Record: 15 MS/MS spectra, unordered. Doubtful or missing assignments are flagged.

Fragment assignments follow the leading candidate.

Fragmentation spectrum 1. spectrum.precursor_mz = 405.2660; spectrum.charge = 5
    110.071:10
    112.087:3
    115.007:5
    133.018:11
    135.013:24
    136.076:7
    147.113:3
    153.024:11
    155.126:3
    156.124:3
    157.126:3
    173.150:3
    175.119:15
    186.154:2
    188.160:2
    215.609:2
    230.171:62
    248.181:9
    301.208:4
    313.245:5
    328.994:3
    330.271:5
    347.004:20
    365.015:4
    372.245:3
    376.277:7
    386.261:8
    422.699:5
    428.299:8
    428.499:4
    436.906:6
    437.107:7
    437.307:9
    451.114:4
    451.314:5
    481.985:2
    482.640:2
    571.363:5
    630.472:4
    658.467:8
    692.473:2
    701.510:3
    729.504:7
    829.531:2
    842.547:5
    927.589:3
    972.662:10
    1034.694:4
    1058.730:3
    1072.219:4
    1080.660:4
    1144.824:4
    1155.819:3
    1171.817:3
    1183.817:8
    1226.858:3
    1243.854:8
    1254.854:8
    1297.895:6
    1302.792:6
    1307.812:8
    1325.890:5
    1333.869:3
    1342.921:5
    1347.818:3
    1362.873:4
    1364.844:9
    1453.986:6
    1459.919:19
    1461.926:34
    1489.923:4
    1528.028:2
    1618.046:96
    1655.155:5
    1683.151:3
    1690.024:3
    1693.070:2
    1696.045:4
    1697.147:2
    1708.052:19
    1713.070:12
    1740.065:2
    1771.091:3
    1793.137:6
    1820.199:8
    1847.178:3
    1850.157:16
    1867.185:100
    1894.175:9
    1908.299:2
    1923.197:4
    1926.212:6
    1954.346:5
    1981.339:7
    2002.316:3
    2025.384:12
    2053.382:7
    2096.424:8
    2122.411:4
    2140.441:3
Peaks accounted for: 112.087 [imm. R-NH3]; 136.076 [imm. Y]; 175.119 [y1]; 230.171 [tag ion]; 301.208 [b1]; 630.472 [a2]; 658.467 [b2]; 842.547 [b4]; 1347.818 [y7-NH3]; 1362.873 [b6]; 1364.844 [y7]
Putative peptide: [+229.1629]-AK[+229.1629]PSYK[+229.1629]QK[+229.1629]R, medium, 65%

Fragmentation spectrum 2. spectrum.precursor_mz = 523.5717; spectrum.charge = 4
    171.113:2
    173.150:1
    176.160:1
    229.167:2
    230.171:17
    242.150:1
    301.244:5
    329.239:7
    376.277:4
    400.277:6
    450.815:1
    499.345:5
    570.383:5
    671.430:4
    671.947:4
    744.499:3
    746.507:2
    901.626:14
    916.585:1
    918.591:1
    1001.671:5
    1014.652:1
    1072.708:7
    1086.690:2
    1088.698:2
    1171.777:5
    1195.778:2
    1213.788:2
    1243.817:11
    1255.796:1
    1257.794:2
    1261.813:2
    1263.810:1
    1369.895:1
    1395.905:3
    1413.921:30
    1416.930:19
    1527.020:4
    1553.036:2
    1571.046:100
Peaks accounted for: 230.171 [tag ion]; 301.244 [a1]; 329.239 [b1]; 746.507 [y4]; 1072.708 [y7]; 1171.777 [y8]
Putative peptide: [+229.1629]-VYTVNNVNVITK[+229.1629]IR, medium, 65%

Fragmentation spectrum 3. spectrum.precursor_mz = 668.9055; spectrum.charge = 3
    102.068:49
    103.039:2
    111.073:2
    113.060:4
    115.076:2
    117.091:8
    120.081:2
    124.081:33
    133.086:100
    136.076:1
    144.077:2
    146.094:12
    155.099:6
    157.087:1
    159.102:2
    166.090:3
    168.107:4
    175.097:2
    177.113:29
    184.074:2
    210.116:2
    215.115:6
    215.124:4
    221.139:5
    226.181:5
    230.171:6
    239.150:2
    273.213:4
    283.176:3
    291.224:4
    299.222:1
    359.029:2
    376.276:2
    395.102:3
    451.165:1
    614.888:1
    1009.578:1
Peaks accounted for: none made
Putative peptide: not identified

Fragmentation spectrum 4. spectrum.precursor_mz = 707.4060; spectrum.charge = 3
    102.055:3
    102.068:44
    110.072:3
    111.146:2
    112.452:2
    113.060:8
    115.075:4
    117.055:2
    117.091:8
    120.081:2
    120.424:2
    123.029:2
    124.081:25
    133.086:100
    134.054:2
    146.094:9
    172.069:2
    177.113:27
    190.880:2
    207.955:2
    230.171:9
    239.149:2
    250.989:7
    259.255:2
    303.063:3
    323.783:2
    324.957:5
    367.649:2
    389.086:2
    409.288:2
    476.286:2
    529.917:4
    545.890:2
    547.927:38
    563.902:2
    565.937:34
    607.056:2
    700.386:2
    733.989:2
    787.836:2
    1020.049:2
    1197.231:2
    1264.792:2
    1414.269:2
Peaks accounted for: none made
Putative peptide: not identified

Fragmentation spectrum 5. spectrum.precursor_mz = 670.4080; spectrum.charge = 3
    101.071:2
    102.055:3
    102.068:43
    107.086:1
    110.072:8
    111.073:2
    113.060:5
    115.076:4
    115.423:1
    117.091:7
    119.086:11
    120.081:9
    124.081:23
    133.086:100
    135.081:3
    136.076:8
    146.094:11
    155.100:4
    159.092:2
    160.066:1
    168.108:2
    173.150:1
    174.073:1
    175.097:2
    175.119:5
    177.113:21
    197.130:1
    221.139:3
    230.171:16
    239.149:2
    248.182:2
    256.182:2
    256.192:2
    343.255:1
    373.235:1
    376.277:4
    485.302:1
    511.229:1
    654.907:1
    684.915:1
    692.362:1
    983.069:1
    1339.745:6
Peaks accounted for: none made
Putative peptide: not identified

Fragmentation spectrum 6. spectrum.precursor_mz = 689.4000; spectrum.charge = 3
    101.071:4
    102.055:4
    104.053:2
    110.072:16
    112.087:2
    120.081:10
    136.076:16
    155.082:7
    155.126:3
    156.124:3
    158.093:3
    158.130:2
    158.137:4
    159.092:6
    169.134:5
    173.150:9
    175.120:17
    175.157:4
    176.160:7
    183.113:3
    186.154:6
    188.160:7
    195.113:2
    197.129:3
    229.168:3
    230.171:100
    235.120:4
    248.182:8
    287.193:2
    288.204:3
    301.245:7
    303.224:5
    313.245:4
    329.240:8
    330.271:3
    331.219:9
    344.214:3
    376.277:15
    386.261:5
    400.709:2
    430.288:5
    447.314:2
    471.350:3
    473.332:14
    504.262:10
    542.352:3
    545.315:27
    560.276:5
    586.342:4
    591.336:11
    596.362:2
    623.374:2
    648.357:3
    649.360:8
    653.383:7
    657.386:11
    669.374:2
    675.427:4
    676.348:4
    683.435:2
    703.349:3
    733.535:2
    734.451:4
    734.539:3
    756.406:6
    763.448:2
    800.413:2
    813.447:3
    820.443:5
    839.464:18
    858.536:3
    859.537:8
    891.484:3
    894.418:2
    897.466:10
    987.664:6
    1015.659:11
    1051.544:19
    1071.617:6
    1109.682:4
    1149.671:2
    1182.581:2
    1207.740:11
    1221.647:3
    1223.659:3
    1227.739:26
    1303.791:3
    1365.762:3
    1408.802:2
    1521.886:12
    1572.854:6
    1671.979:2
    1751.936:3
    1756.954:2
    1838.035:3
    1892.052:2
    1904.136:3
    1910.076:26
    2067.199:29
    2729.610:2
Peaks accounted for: none made
Putative peptide: unidentified

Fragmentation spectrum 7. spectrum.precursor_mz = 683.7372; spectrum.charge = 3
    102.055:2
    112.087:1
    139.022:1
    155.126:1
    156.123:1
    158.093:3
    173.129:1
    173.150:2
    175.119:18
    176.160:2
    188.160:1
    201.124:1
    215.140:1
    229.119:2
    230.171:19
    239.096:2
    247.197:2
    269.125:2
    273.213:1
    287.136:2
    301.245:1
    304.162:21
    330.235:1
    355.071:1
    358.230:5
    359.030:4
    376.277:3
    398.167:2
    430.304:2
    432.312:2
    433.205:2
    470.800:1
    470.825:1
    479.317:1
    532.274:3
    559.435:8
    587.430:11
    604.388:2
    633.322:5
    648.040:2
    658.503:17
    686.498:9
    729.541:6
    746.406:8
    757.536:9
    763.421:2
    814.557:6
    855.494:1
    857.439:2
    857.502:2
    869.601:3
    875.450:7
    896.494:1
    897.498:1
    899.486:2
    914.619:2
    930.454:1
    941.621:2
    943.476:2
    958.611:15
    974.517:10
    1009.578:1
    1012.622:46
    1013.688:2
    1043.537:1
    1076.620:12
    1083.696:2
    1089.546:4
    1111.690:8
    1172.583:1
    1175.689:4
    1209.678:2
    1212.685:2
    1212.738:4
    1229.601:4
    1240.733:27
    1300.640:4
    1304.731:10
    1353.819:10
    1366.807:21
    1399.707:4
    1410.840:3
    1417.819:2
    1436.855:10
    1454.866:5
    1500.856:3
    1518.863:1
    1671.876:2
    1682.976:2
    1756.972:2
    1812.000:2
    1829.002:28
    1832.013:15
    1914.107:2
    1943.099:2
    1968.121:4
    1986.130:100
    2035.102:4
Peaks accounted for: none made
Putative peptide: no reliable match

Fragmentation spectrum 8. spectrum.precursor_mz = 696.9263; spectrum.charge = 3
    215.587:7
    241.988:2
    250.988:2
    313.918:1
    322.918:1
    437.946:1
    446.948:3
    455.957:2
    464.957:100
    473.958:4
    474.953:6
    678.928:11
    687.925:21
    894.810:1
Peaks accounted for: none made
Putative peptide: no confident match

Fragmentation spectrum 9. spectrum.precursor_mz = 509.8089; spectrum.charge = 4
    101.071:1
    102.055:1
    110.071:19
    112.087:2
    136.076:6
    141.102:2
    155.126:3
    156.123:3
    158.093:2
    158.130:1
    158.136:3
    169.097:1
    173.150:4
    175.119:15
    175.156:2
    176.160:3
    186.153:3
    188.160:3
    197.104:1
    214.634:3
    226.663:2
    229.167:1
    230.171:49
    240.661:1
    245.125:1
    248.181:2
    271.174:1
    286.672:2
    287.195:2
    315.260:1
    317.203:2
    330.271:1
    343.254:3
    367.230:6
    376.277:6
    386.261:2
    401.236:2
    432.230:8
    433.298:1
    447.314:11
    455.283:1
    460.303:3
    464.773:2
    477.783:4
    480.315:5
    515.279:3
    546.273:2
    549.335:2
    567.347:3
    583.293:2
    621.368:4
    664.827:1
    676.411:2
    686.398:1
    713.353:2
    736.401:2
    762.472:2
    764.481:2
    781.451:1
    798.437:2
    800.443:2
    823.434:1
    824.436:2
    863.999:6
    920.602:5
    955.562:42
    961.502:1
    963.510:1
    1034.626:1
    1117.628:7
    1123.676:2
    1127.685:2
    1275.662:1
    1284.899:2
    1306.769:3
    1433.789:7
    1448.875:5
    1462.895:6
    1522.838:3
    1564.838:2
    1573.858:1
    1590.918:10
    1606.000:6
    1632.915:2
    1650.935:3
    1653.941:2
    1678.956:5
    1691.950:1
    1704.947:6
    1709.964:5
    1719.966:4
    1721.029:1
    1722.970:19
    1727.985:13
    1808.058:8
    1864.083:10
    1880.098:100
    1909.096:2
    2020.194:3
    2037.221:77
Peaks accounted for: 230.171 [tag ion]; 317.203 [b1]; 376.277 [y1]; 432.230 [b2]; 447.314 [y2]; 460.303 [y4^2]; 546.273 [b3]; 1034.626 [y5]; 1117.628 [b6]
Putative peptide: [+229.1629]-SDNVK[+229.1629]DK[+229.1629]DAK[+229.1629], fairly high, 90%
PTMs: a TMT 6/10/11-plex tag on the N-terminus, a TMT 6/10/11-plex tag on K5, a TMT 6/10/11-plex tag on K7 and a TMT 6/10/11-plex tag on K10
Residues the ladder does not order: V4-K5, K7-D8

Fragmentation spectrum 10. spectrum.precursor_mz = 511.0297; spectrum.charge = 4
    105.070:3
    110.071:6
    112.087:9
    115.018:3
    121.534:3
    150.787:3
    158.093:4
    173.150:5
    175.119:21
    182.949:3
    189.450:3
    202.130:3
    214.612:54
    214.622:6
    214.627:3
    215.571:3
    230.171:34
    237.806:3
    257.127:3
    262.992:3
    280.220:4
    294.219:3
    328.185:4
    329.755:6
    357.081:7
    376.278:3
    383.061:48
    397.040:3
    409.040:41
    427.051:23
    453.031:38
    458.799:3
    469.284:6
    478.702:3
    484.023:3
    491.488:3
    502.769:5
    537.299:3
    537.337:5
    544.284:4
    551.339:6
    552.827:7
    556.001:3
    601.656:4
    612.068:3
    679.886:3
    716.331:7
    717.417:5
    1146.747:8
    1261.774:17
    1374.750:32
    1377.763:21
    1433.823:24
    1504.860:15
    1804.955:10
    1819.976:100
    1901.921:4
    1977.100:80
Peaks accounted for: 112.087 [imm. R-NH3]; 158.093 [y1-NH3]; 175.119 [y1]; 230.171 [tag ion]; 544.284 [y6-CH4SO]; 716.331 [y8-CH4SO]; 717.417 [b7^2]; 1146.747 [b4]; 1261.774 [b5]; 1433.823 [b7]; 1504.860 [b8]
Putative peptide: [+229.1629]-SK[+229.1629]K[+229.1629]DDGDAAM[+15.9949]GSR, fairly high, 90%
PTMs: a TMT 6/10/11-plex tag on the N-terminus, a TMT 6/10/11-plex tag on K2, a TMT 6/10/11-plex tag on K3 and oxidation on M10
Residues the ladder does not order: S1-D4, G6-D7, A9-S12

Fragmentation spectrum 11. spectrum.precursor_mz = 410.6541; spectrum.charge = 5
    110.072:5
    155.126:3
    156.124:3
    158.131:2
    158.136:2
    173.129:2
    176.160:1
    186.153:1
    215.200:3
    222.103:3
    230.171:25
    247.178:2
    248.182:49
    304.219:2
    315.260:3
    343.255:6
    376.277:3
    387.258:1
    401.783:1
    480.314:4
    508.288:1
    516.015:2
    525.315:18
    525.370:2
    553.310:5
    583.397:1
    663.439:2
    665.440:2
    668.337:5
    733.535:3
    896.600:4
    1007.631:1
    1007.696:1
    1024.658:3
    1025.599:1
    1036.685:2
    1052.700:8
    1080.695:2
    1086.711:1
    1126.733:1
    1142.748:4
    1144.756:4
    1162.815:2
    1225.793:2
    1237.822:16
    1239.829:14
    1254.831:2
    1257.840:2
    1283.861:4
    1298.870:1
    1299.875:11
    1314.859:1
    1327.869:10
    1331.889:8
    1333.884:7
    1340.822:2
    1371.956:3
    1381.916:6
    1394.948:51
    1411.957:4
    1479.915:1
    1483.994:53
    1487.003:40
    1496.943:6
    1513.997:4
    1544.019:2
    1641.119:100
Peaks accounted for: 110.072 [imm. H]; 230.171 [tag ion]; 376.277 [y1]; 525.315 [a2]; 553.310 [b2]; 668.337 [b3]; 733.535 [y2]; 896.600 [y3]; 1007.631 [y4-NH3]; 1024.658 [y4]; 1025.599 [b4]; 1381.916 [y5]; 1479.915 [y6-NH3]; 1496.943 [y6]
Putative peptide: [+229.1629]-WHDK[+229.1629]QYK[+229.1629]K[+229.1629], fairly high, 90%
PTMs: a TMT 6/10/11-plex tag on the N-terminus, a TMT 6/10/11-plex tag on K4, a TMT 6/10/11-plex tag on K7 and a TMT 6/10/11-plex tag on K8
Residues the ladder does not order: W1-H2

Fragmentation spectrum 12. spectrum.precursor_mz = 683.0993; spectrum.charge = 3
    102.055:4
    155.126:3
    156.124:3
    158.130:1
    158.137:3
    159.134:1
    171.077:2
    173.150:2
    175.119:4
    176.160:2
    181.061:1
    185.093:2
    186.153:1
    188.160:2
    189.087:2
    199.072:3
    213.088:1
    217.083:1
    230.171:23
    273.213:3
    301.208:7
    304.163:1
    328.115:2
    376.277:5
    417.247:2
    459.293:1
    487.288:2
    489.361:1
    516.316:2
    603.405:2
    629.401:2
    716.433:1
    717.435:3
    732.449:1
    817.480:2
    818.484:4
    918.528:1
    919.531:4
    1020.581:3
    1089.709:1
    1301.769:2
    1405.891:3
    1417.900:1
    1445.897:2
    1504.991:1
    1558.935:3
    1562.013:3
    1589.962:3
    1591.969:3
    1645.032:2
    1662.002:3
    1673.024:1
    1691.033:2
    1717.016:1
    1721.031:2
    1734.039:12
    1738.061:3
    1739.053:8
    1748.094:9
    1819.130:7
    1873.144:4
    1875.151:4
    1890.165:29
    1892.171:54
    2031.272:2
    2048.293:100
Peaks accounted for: 102.055 [imm. E]; 230.171 [tag ion]; 273.213 [a1]; 301.208 [b1]; 376.277 [y1]; 459.293 [a2]; 487.288 [b2]; 489.361 [y2]; 516.316 [a3]; 603.405 [y3]; 732.449 [y4]; 1089.709 [y5]; 1558.935 [b8]
Putative peptide: [+229.1629]-AWGGK[+229.1629]K[+229.1629]ENLK[+229.1629], fairly high, 90%
PTMs: a TMT 6/10/11-plex tag on the N-terminus, a TMT 6/10/11-plex tag on K5, a TMT 6/10/11-plex tag on K6 and a TMT 6/10/11-plex tag on K10
Residues the ladder does not order: G3-K5

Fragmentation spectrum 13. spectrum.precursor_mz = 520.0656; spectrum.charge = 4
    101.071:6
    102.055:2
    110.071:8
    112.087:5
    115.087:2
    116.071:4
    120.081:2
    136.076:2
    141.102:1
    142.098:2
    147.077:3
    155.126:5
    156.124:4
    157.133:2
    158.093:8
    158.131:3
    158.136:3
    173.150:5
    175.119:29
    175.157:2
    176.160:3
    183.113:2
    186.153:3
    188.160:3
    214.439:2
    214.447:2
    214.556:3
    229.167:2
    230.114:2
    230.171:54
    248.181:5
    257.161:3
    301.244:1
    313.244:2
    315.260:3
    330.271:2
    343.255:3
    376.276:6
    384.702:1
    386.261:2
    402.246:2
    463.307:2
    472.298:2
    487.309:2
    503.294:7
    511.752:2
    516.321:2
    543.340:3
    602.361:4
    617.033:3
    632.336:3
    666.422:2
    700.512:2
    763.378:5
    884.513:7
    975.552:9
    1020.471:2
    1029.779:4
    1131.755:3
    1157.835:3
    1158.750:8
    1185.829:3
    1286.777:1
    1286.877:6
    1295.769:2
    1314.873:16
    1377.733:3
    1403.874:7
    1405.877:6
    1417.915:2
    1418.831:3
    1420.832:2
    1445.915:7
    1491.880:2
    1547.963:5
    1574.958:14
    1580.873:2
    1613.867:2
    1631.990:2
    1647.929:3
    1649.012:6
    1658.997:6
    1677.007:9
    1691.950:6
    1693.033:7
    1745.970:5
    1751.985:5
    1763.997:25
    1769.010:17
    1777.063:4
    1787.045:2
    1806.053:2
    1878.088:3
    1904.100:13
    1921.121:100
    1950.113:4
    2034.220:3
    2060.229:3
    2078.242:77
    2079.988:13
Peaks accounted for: 101.071 [imm. Q]; 102.055 [imm. E]; 112.087 [imm. R-NH3]; 158.093 [y1-NH3]; 175.119 [y1]; 230.171 [tag ion]; 257.161 [y2-NH3]; 315.260 [a1]; 343.255 [b1]; 402.246 [y3]; 503.294 [y4]; 632.336 [y5]; 700.512 [b2]; 763.378 [y6]; 1020.471 [y8]; 1029.779 [a3]; 1157.835 [a4]; 1185.829 [b4]; 1286.877 [a5]; 1314.873 [b5]; 1377.733 [y9]; 1417.915 [a6]; 1445.915 [b6]; 1574.958 [b7]; 1787.045 [b9-NH3]
Putative peptide: [+229.1629]-LK[+229.1629]K[+229.1629]QEMETQVR, high, 99%
PTMs: a TMT 6/10/11-plex tag on the N-terminus, a TMT 6/10/11-plex tag on K2 and a TMT 6/10/11-plex tag on K3
Residues the ladder does not order: Q9-V10

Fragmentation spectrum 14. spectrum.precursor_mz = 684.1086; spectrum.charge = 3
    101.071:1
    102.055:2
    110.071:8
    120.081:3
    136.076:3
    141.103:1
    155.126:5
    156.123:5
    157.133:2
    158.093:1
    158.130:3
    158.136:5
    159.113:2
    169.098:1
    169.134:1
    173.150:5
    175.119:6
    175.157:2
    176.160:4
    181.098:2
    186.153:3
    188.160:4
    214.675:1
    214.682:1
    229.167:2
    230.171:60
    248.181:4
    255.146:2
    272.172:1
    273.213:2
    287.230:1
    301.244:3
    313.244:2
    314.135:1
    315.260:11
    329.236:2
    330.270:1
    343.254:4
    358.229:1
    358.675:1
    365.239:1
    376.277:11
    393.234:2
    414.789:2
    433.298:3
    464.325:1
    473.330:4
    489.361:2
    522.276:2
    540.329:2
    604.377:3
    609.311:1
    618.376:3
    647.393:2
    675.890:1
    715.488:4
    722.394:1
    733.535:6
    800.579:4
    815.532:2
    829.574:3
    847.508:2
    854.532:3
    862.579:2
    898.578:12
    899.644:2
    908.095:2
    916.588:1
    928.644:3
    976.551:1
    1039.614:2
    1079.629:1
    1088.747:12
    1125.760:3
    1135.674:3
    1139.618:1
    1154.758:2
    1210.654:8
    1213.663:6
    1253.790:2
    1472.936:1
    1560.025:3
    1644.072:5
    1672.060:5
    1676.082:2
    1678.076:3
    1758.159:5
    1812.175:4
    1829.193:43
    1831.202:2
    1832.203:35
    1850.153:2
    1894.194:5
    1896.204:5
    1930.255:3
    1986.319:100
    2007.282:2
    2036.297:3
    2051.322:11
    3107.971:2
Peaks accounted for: 102.055 [imm. E]; 230.171 [tag ion]; 315.260 [a1]; 343.254 [b1]; 376.277 [y1]; 733.535 [y2]; 854.532 [y8^2]; 862.579 [y3]; 898.578 [b4-CH4SO]; 1088.747 [y5]; 1253.790 [b7-CH4SO]; 1644.072 [y8-CH4SO]
Putative peptide: [+229.1629]-IM[+15.9949]K[+229.1629]DILEK[+229.1629]K[+229.1629], fairly high, 90%
PTMs: a TMT 6/10/11-plex tag on the N-terminus, oxidation on M2, a TMT 6/10/11-plex tag on K3, a TMT 6/10/11-plex tag on K8 and a TMT 6/10/11-plex tag on K9
Residues the ladder does not order: M2-D4

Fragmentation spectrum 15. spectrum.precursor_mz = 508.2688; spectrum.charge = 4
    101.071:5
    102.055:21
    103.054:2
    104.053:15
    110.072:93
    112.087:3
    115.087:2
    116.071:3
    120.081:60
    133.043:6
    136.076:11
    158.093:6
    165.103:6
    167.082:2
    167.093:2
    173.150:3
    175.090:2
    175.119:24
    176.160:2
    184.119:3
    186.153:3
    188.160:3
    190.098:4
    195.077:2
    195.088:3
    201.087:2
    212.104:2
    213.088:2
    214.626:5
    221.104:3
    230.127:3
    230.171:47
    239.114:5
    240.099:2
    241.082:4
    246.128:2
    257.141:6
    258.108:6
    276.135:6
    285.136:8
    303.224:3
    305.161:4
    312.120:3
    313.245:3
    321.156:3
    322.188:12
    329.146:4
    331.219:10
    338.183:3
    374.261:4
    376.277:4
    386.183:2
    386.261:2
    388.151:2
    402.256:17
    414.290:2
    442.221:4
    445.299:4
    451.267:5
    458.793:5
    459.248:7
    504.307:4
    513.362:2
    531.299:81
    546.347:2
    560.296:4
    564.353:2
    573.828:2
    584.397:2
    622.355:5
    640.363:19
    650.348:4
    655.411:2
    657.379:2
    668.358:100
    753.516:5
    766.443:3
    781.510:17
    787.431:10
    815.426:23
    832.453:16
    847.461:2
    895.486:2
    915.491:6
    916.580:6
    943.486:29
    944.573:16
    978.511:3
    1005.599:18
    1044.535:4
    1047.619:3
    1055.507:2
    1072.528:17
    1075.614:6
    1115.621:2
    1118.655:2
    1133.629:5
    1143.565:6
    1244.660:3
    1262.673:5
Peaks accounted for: 104.053 [imm. M]; 110.072 [imm. H]; 112.087 [imm. R-NH3]; 133.043 [imm. C(cam)]; 136.076 [imm. Y]; 158.093 [y1-NH3]; 175.119 [y1]; 184.119 [b1^2]; 230.171 [tag ion]; 321.156 [y2-NH3]; 338.183 [y2]; 451.267 [y3]; 564.353 [y4]; 573.828 [b6^2]; 753.516 [a3]; 781.510 [b3]; 916.580 [a4]; 944.573 [b4]; 1047.619 [a5]; 1075.614 [b5]
Putative peptide: [+229.1629]-HGK[+229.1629]YMAC[+57.0215]C[+57.0215]LLYR, high, 99%
PTMs: a TMT 6/10/11-plex tag on the N-terminus, a TMT 6/10/11-plex tag on K3, carbamidomethylation on C7 and carbamidomethylation on C8
Residues the ladder does not order: G2-K3

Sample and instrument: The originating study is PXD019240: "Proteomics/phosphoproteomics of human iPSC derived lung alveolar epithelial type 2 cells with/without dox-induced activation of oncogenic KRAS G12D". Taxon: Homo sapiens. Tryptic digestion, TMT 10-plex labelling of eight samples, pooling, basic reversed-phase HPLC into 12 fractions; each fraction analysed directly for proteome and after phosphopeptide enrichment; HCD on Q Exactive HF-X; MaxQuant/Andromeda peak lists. Proteins were cut into peptides with trypsin. The instrument in this experiment was Q Exactive HF-X. Peaks come from MaxQuant's processed lists, in which most multiply charged fragments are given as 1+.